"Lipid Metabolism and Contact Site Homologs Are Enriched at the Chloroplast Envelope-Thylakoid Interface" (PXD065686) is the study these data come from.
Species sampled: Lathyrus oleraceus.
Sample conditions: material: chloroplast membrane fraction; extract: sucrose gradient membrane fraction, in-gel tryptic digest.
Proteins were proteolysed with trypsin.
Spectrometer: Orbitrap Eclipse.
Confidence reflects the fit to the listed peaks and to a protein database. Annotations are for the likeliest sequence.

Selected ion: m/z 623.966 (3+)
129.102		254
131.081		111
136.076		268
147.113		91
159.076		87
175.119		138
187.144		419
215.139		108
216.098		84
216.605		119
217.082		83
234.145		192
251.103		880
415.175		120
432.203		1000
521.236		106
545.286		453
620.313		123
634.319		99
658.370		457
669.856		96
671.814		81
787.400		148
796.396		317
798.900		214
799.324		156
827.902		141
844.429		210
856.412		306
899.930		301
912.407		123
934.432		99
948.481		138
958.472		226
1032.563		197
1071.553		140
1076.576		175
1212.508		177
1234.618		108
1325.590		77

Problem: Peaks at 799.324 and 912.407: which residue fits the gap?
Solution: The difference is 113.083, which corresponds to leucine or isoleucine (L/I), residue mass 113.084.

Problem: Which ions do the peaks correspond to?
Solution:
ion	m/z
imm Y	136.076
y1	175.119
y3++	216.605
a2	251.103
y3-NH3	415.175
y3	432.203
y4	545.286
y5	658.370
y6	787.400
y14++	796.396
b7	799.324
y7	844.429
b8	912.407
y8	958.472
y9	1071.553
b11	1212.508
y10	1234.618
b12	1325.590

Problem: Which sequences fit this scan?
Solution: DYGGDKYINGEIIPC(cam)R (prob. 0.99)